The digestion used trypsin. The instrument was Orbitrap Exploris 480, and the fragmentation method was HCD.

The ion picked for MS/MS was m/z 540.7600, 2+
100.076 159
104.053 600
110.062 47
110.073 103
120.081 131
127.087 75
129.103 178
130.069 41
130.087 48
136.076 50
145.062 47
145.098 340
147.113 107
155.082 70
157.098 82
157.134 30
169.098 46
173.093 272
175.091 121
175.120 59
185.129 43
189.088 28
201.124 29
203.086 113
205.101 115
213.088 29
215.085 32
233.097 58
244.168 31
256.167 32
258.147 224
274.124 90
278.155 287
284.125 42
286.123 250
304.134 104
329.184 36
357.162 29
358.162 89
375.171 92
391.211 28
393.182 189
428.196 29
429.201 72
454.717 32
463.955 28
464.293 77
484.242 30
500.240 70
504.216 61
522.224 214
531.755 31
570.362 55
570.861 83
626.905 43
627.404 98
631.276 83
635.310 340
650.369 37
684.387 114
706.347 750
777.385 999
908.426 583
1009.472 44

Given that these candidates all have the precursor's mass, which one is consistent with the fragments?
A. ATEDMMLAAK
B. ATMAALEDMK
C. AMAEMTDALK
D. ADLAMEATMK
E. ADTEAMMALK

B, which is ATMAALEDMK.

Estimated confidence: 99%
Identified fragments:
104.053 imm M
129.103 y1-H2O+
130.087 y1-NH3+
145.098 a2+
147.113 y1+
155.082 b2-H2O+
157.134 int(AL-CO)
173.093 b2+
175.091 int(MA-CO)
185.129 int(AL)
203.086 int(MA)
205.101 int(TM-CO)
215.085 int(TM-H2O)
233.097 int(TM)
256.167 int(AAL)
274.124 int(MAA)
278.155 y2+
286.123 b3-H2O+
304.134 b3+
357.162 b4-H2O+
358.162 int(LED)
375.171 b4+
393.182 y3+
428.196 b5-H2O+
429.201 int(ALED)
454.717 y8++
504.216 y4-H2O+
522.224 y4+
531.755 prec-H2O++
635.310 y5+
706.347 y6+
777.385 y7+
908.426 y8+
1009.472 y9+